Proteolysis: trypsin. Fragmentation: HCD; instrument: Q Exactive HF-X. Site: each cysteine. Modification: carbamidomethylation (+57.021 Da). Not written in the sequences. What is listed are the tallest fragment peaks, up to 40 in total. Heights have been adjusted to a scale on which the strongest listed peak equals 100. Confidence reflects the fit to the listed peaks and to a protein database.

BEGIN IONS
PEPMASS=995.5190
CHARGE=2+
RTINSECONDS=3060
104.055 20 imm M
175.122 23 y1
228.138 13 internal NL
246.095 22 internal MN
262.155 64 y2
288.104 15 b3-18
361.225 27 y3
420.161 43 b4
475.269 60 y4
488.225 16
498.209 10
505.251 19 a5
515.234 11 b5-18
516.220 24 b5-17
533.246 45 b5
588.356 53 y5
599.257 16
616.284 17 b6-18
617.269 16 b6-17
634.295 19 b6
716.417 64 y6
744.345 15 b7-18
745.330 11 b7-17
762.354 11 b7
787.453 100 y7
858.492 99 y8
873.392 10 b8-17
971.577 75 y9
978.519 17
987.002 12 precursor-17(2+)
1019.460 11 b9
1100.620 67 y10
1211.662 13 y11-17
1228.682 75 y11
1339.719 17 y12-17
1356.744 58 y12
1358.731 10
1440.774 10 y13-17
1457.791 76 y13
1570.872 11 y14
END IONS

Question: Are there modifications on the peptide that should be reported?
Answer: No, none to report.

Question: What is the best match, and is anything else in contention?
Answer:
1. SSMNLTQQELAAQLNVSR - 99%

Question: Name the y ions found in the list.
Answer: y1, y2, y3, y4, y5, y6, y7, y8, y9, y10, y11, y12, y13 and y14.

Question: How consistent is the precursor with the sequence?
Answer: Error in ppm: +14.3 (calculated m/z 995.5047).